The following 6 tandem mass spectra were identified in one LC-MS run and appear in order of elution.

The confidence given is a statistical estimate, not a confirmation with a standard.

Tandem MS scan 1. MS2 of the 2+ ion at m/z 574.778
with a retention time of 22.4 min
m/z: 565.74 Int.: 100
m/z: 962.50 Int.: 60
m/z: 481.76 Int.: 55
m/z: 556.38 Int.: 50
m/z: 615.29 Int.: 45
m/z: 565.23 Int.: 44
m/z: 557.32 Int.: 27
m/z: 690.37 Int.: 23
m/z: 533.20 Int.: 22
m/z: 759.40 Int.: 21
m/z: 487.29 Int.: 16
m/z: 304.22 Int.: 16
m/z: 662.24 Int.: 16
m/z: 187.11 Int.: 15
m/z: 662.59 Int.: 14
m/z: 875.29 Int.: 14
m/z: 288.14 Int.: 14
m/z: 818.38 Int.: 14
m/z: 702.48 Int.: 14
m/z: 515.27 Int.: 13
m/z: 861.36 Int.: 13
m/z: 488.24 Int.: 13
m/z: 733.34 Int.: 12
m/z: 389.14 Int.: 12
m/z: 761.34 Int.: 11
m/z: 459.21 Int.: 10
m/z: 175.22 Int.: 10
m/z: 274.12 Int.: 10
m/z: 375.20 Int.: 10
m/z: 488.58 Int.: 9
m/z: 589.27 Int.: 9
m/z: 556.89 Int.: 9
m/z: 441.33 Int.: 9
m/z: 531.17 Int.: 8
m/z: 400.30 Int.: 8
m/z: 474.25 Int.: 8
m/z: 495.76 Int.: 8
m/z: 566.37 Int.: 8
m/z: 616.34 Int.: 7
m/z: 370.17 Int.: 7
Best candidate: SVSGGATDEAVR (secure, 99%)
Cleavages seen: 8 of 11; Protein match: Cysteinyl-tRNA ligase anticodon binding domain-containing protein (AB1Y20_007417, A0AB34IW13)
Peak annotations:
m/z: 565.74 Int.: 100 parent-H2O++
m/z: 962.50 Int.: 60 y10
m/z: 481.76 Int.: 55 y10++
m/z: 556.38 Int.: 50 ?
m/z: 615.29 Int.: 45 ?
m/z: 565.23 Int.: 44 ?
m/z: 557.32 Int.: 27 ?
m/z: 690.37 Int.: 23 y6
m/z: 533.20 Int.: 22 ?
m/z: 759.40 Int.: 21 ?
m/z: 487.29 Int.: 16 ?
m/z: 304.22 Int.: 16 ?
m/z: 662.24 Int.: 16 ?
m/z: 187.11 Int.: 15 b2
m/z: 662.59 Int.: 14 ?
m/z: 875.29 Int.: 14 b10 or y9
m/z: 288.14 Int.: 14 ?
m/z: 818.38 Int.: 14 y8
m/z: 702.48 Int.: 14 ?
m/z: 515.27 Int.: 13 ?
m/z: 861.36 Int.: 13 ?
m/z: 488.24 Int.: 13 ?
m/z: 733.34 Int.: 12 ?
m/z: 389.14 Int.: 12 ?
m/z: 761.34 Int.: 11 y7
m/z: 459.21 Int.: 10 b6
m/z: 175.22 Int.: 10 y1
m/z: 274.12 Int.: 10 y2 or b3
m/z: 375.20 Int.: 10 ?
m/z: 488.58 Int.: 9 ?
m/z: 589.27 Int.: 9 y5
m/z: 556.89 Int.: 9 ?
m/z: 441.33 Int.: 9 ?
m/z: 531.17 Int.: 8 y11++
m/z: 400.30 Int.: 8 ?
m/z: 474.25 Int.: 8 y4
m/z: 495.76 Int.: 8 ?
m/z: 566.37 Int.: 8 ?
m/z: 616.34 Int.: 7 ?
m/z: 370.17 Int.: 7 b5-H2O

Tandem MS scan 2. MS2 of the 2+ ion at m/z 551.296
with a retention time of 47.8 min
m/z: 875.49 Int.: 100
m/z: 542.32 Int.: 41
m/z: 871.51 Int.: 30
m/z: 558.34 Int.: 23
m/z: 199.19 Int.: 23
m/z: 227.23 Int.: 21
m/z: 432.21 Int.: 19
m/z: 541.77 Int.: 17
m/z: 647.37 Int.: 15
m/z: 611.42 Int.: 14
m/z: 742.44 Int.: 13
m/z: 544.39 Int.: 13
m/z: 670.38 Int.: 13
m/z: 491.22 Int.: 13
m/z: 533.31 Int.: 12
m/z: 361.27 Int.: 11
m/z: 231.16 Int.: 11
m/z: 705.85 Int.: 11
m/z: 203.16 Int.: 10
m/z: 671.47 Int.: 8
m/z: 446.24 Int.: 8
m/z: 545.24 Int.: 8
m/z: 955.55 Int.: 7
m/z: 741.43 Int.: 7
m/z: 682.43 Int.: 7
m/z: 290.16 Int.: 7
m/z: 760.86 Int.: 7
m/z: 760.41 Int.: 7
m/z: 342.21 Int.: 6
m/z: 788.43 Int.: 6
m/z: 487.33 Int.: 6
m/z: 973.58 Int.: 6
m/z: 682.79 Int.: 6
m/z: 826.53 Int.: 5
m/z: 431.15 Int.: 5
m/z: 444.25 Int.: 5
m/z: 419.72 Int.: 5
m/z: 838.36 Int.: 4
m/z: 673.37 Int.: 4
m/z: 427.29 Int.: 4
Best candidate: IISDQIAADR (secure, 99%)
Cleavages seen: 6 of 9; Protein match: U-box domain-containing protein (AB1Y20_011561, A0AB34IGV7)
Peak annotations:
m/z: 875.49 Int.: 100 y8
m/z: 542.32 Int.: 41 parent-H2O++
m/z: 871.51 Int.: 30 ?
m/z: 558.34 Int.: 23 ?
m/z: 199.19 Int.: 23 a2
m/z: 227.23 Int.: 21 b2
m/z: 432.21 Int.: 19 y4
m/z: 541.77 Int.: 17 ?
m/z: 647.37 Int.: 15 ?
m/z: 611.42 Int.: 14 ?
m/z: 742.44 Int.: 13 ?
m/z: 544.39 Int.: 13 ?
m/z: 670.38 Int.: 13 b6
m/z: 491.22 Int.: 13 ?
m/z: 533.31 Int.: 12 ?
m/z: 361.27 Int.: 11 y3
m/z: 231.16 Int.: 11 ?
m/z: 705.85 Int.: 11 ?
m/z: 203.16 Int.: 10 ?
m/z: 671.47 Int.: 8 ?
m/z: 446.24 Int.: 8 ?
m/z: 545.24 Int.: 8 ?
m/z: 955.55 Int.: 7 ?
m/z: 741.43 Int.: 7 b7
m/z: 682.43 Int.: 7 ?
m/z: 290.16 Int.: 7 y2
m/z: 760.86 Int.: 7 ?
m/z: 760.41 Int.: 7 ?
m/z: 342.21 Int.: 6 ?
m/z: 788.43 Int.: 6 y7
m/z: 487.33 Int.: 6 ?
m/z: 973.58 Int.: 6 ?
m/z: 682.79 Int.: 6 ?
m/z: 826.53 Int.: 5 ?
m/z: 431.15 Int.: 5 ?
m/z: 444.25 Int.: 5 ?
m/z: 419.72 Int.: 5 ?
m/z: 838.36 Int.: 4 ?
m/z: 673.37 Int.: 4 y6
m/z: 427.29 Int.: 4 ?

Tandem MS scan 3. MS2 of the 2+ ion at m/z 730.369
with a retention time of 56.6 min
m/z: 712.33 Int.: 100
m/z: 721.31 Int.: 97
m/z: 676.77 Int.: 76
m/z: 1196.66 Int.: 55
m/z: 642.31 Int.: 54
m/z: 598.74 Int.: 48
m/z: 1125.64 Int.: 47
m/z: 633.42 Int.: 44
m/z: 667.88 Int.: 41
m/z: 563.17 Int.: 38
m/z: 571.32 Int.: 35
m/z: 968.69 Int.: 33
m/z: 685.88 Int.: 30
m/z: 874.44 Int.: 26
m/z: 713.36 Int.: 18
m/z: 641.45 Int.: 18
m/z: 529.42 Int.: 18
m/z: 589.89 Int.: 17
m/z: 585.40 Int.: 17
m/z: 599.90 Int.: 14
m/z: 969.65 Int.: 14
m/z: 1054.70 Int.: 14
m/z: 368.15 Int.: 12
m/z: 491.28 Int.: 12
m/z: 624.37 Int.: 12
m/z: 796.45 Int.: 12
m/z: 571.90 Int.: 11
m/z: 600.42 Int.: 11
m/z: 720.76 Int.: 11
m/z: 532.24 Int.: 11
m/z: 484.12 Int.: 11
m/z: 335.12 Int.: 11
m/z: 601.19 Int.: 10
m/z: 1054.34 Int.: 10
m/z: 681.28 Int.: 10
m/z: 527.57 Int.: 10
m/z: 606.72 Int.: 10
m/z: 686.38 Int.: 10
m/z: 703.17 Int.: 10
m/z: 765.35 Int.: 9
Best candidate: RPVLSAATEEAASSA (secure, 99%)
Cleavages seen: 8 of 14; Protein match: DUF2854 domain-containing protein (AB1Y20_015473, A0AB34K0B4)
Peak annotations:
m/z: 712.33 Int.: 100 ?
m/z: 721.31 Int.: 97 parent-H2O++
m/z: 676.77 Int.: 76 ?
m/z: 1196.66 Int.: 55 b12
m/z: 642.31 Int.: 54 b13++
m/z: 598.74 Int.: 48 ?
m/z: 1125.64 Int.: 47 b11
m/z: 633.42 Int.: 44 ?
m/z: 667.88 Int.: 41 ?
m/z: 563.17 Int.: 38 ?
m/z: 571.32 Int.: 35 ?
m/z: 968.69 Int.: 33 ?
m/z: 685.88 Int.: 30 b14++
m/z: 874.44 Int.: 26 ?
m/z: 713.36 Int.: 18 ?
m/z: 641.45 Int.: 18 ?
m/z: 529.42 Int.: 18 ?
m/z: 589.89 Int.: 17 ?
m/z: 585.40 Int.: 17 ?
m/z: 599.90 Int.: 14 ?
m/z: 969.65 Int.: 14 ?
m/z: 1054.70 Int.: 14 b10
m/z: 368.15 Int.: 12 ?
m/z: 491.28 Int.: 12 ?
m/z: 624.37 Int.: 12 b6
m/z: 796.45 Int.: 12 b8
m/z: 571.90 Int.: 11 ?
m/z: 600.42 Int.: 11 ?
m/z: 720.76 Int.: 11 ?
m/z: 532.24 Int.: 11 ?
m/z: 484.12 Int.: 11 ?
m/z: 335.12 Int.: 11 y4
m/z: 601.19 Int.: 10 ?
m/z: 1054.34 Int.: 10 ?
m/z: 681.28 Int.: 10 ?
m/z: 527.57 Int.: 10 ?
m/z: 606.72 Int.: 10 ?
m/z: 686.38 Int.: 10 ?
m/z: 703.17 Int.: 10 ?
m/z: 765.35 Int.: 9 y8

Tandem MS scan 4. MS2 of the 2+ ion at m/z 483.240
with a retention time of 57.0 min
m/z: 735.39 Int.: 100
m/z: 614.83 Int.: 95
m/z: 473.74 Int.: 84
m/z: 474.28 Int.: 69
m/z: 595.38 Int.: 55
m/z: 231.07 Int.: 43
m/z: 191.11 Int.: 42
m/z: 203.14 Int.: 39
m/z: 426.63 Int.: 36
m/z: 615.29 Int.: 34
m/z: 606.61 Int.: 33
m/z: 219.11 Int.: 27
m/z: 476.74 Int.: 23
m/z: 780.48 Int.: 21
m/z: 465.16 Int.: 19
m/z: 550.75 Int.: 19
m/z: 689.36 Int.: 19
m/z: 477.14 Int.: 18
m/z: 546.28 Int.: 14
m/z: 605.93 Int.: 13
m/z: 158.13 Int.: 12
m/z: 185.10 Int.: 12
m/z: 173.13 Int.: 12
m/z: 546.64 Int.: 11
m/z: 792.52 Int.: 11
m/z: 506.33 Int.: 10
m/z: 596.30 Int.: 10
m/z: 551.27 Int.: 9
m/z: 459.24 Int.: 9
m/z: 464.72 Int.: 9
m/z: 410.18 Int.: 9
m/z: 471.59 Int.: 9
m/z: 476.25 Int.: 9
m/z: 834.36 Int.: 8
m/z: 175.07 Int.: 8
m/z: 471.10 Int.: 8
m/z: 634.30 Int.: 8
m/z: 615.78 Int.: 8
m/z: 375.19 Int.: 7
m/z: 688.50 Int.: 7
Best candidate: MVTDIAGMK (secure, 98%)
Cleavages seen: 4 of 8; Protein match: Vacuolar protein sorting-associated protein 45 (AB1Y20_012903, A0AB34IJQ6)
Peak annotations:
m/z: 735.39 Int.: 100 y7
m/z: 614.83 Int.: 95 ?
m/z: 473.74 Int.: 84 ?
m/z: 474.28 Int.: 69 parent-H2O++
m/z: 595.38 Int.: 55 ?
m/z: 231.07 Int.: 43 b2
m/z: 191.11 Int.: 42 ?
m/z: 203.14 Int.: 39 a2
m/z: 426.63 Int.: 36 ?
m/z: 615.29 Int.: 34 ?
m/z: 606.61 Int.: 33 ?
m/z: 219.11 Int.: 27 ?
m/z: 476.74 Int.: 23 ?
m/z: 780.48 Int.: 21 ?
m/z: 465.16 Int.: 19 ?
m/z: 550.75 Int.: 19 ?
m/z: 689.36 Int.: 19 ?
m/z: 477.14 Int.: 18 ?
m/z: 546.28 Int.: 14 ?
m/z: 605.93 Int.: 13 ?
m/z: 158.13 Int.: 12 ?
m/z: 185.10 Int.: 12 ?
m/z: 173.13 Int.: 12 ?
m/z: 546.64 Int.: 11 ?
m/z: 792.52 Int.: 11 ?
m/z: 506.33 Int.: 10 ?
m/z: 596.30 Int.: 10 ?
m/z: 551.27 Int.: 9 ?
m/z: 459.24 Int.: 9 ?
m/z: 464.72 Int.: 9 ?
m/z: 410.18 Int.: 9 ?
m/z: 471.59 Int.: 9 ?
m/z: 476.25 Int.: 9 ?
m/z: 834.36 Int.: 8 y8
m/z: 175.07 Int.: 8 ?
m/z: 471.10 Int.: 8 ?
m/z: 634.30 Int.: 8 y6
m/z: 615.78 Int.: 8 ?
m/z: 375.19 Int.: 7 ?
m/z: 688.50 Int.: 7 b7

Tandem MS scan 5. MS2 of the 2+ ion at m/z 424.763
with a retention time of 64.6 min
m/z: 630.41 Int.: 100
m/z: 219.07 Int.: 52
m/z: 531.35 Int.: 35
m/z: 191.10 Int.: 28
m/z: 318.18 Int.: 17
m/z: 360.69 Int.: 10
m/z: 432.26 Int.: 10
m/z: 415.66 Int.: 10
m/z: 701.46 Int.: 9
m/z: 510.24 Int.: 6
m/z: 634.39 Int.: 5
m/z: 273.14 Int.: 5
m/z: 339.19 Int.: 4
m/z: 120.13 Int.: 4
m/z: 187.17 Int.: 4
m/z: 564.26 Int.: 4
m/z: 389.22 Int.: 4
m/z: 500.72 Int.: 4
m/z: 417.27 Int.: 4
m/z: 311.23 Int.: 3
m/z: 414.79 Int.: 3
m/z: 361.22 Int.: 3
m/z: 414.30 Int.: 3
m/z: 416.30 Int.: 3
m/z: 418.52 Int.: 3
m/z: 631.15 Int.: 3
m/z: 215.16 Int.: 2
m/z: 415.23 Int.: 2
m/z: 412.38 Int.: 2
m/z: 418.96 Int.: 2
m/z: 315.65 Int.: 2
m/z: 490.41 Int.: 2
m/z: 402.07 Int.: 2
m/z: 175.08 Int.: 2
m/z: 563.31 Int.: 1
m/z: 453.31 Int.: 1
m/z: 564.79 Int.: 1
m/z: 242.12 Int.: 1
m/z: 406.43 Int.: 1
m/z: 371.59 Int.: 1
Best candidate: FAVVATLK (secure, 99%)
Cleavages seen: 5 of 7; Protein match: Proteasome alpha-type subunits domain-containing protein (AB1Y20_015316, A0AB34JZS9)
Peak annotations:
m/z: 630.41 Int.: 100 y6
m/z: 219.07 Int.: 52 b2
m/z: 531.35 Int.: 35 y5
m/z: 191.10 Int.: 28 a2
m/z: 318.18 Int.: 17 b3
m/z: 360.69 Int.: 10 ?
m/z: 432.26 Int.: 10 y4
m/z: 415.66 Int.: 10 parent-H2O++
m/z: 701.46 Int.: 9 y7
m/z: 510.24 Int.: 6 ?
m/z: 634.39 Int.: 5 ?
m/z: 273.14 Int.: 5 ?
m/z: 339.19 Int.: 4 ?
m/z: 120.13 Int.: 4 ?
m/z: 187.17 Int.: 4 ?
m/z: 564.26 Int.: 4 ?
m/z: 389.22 Int.: 4 a4
m/z: 500.72 Int.: 4 ?
m/z: 417.27 Int.: 4 b4
m/z: 311.23 Int.: 3 ?
m/z: 414.79 Int.: 3 ?
m/z: 361.22 Int.: 3 y3
m/z: 414.30 Int.: 3 y4-H2O
m/z: 416.30 Int.: 3 ?
m/z: 418.52 Int.: 3 ?
m/z: 631.15 Int.: 3 ?
m/z: 215.16 Int.: 2 ?
m/z: 415.23 Int.: 2 ?
m/z: 412.38 Int.: 2 ?
m/z: 418.96 Int.: 2 ?
m/z: 315.65 Int.: 2 ?
m/z: 490.41 Int.: 2 ?
m/z: 402.07 Int.: 2 ?
m/z: 175.08 Int.: 2 ?
m/z: 563.31 Int.: 1 ?
m/z: 453.31 Int.: 1 ?
m/z: 564.79 Int.: 1 ?
m/z: 242.12 Int.: 1 ?
m/z: 406.43 Int.: 1 ?
m/z: 371.59 Int.: 1 ?

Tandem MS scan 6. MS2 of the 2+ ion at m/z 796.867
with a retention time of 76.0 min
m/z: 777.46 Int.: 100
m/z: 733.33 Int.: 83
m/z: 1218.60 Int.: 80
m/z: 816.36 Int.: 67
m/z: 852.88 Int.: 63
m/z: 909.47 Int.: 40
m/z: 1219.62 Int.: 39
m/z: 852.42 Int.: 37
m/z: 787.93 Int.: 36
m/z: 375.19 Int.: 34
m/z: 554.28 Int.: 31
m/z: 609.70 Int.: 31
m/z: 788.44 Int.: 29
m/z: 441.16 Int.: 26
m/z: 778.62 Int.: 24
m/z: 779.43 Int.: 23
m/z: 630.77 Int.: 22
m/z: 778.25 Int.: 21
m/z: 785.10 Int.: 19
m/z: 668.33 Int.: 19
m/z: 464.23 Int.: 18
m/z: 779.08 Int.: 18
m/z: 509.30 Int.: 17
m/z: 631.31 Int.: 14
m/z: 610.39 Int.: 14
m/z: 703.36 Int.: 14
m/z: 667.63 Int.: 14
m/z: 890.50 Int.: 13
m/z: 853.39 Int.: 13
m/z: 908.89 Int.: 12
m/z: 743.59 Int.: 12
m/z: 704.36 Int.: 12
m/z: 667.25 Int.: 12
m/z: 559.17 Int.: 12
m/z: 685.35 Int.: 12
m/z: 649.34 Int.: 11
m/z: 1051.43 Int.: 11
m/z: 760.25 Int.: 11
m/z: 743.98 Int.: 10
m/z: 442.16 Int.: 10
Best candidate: MAGDPSGSIPTDAAFR (probable, 90%)
Cleavages seen: 6 of 15; Protein match: EF-hand domain-containing protein (AB1Y20_011944, A0AB34IPT5)
Peak annotations:
m/z: 777.46 Int.: 100 y7
m/z: 733.33 Int.: 83 ?
m/z: 1218.60 Int.: 80 y12
m/z: 816.36 Int.: 67 b9
m/z: 852.88 Int.: 63 ?
m/z: 909.47 Int.: 40 ?
m/z: 1219.62 Int.: 39 y12 M+1
m/z: 852.42 Int.: 37 ?
m/z: 787.93 Int.: 36 parent-H2O++
m/z: 375.19 Int.: 34 b4 or y3-H2O
m/z: 554.28 Int.: 31 ?
m/z: 609.70 Int.: 31 y12++
m/z: 788.44 Int.: 29 ?
m/z: 441.16 Int.: 26 ?
m/z: 778.62 Int.: 24 ?
m/z: 779.43 Int.: 23 ?
m/z: 630.77 Int.: 22 ?
m/z: 778.25 Int.: 21 ?
m/z: 785.10 Int.: 19 ?
m/z: 668.33 Int.: 19 ?
m/z: 464.23 Int.: 18 y4
m/z: 779.08 Int.: 18 ?
m/z: 509.30 Int.: 17 ?
m/z: 631.31 Int.: 14 ?
m/z: 610.39 Int.: 14 ?
m/z: 703.36 Int.: 14 b8
m/z: 667.63 Int.: 14 ?
m/z: 890.50 Int.: 13 y8
m/z: 853.39 Int.: 13 ?
m/z: 908.89 Int.: 12 ?
m/z: 743.59 Int.: 12 ?
m/z: 704.36 Int.: 12 ?
m/z: 667.25 Int.: 12 y13++
m/z: 559.17 Int.: 12 b6
m/z: 685.35 Int.: 12 b8-H2O
m/z: 649.34 Int.: 11 ?
m/z: 1051.43 Int.: 11 ?
m/z: 760.25 Int.: 11 ?
m/z: 743.98 Int.: 10 ?
m/z: 442.16 Int.: 10 ?

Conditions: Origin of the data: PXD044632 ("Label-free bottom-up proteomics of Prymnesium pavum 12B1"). Sample organism: Prymnesium parvum. Sample conditions: strain: 12B1; material: lyophilized cell pellet; extract: tryptic peptides (urea/SDS lysate). Digestion protease: trypsin. Spectra were recorded on Orbitrap Fusion using CID fragmentation. Fragment tolerance: 0.5 m/z.